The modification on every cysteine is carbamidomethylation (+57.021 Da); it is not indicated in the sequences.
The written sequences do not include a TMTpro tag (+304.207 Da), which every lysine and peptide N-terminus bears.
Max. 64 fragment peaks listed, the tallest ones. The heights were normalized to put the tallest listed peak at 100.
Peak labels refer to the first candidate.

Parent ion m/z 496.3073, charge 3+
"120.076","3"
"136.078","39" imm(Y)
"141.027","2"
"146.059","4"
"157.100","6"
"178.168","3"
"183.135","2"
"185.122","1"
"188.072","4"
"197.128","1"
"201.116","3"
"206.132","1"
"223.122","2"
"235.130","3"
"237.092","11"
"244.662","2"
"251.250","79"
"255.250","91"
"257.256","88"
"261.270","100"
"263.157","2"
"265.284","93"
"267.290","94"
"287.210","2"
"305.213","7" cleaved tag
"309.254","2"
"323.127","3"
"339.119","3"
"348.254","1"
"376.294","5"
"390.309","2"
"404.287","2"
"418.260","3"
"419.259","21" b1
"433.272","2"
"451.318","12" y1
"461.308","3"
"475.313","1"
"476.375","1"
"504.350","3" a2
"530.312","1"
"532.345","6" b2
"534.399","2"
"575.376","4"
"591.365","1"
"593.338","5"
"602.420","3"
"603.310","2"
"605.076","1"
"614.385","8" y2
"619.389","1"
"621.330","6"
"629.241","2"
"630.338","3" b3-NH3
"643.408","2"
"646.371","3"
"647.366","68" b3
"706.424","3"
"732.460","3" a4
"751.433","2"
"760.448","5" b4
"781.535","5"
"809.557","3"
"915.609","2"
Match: NLDLLYK (confidence 0.98)
PTMs: only the fixed ones | Intensity explained: 21% | Bond coverage: 6 of 6 | Measured neutral mass: 1485.900 Da

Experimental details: The origin of the sample is Cricetulus griseus. Sample details: run type: fraction series; strain: CHO-K1 GS; material: cells; extract: tryptic peptides, high pH reversed-phase fraction; fraction: fraction 3. Digested with trypsin. Recorded on timsTOF Pro.